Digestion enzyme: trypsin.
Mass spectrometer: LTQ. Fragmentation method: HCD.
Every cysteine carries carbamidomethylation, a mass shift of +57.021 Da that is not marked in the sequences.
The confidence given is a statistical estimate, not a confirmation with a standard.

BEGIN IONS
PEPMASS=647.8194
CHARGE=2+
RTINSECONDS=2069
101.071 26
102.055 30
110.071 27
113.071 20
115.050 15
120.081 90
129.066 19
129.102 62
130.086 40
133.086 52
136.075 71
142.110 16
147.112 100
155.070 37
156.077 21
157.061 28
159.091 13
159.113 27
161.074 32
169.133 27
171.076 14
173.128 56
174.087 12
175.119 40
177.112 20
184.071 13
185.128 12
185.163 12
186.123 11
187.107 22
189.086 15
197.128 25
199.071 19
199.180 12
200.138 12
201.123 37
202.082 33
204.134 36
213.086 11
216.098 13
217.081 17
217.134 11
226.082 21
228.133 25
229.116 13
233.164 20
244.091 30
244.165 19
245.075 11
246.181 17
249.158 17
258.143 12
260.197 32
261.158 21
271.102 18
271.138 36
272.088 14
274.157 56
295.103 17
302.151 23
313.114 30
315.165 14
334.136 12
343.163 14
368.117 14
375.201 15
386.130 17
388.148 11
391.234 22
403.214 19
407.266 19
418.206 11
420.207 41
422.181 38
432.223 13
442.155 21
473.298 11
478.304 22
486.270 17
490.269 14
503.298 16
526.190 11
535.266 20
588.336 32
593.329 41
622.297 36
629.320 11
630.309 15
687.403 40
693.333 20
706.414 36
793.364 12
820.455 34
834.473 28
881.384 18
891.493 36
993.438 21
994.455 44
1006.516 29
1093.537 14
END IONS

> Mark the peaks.
y_1 +K 147.112, y_2 +I 260.197, y_3 +F 407.266, y_4 +A 478.304, y_5 +D 593.329, y_6 +I 706.414, y_7 +N 820.455, y_8 +A 891.493, y_9 +D 1006.516, b_2 +GG 115.050, b_3 +S 202.082, y_1-H2O 129.102, y_1-NH3 130.086, b_3-H2O 184.071, b_4-H2O 271.102, b_5-H2O 386.130, a_3 174.087, NID internal 343.163, SDAN internal 388.148, imm F 120.081

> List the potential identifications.
GGSSDANIDAFIK (99%)

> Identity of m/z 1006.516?
The peak at m/z 1006.516 comes from y_9, that is, the last 9 residues (DANIDAFIK), charge 1+.

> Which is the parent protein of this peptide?
UDP-glycosyltransferase 87A1 (UGT87A1, O64732), residues 422 to 434 (shared; other genes: 3).

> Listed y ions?
y1, y2, y3, y4, y5, y6, y7, y8 and y9.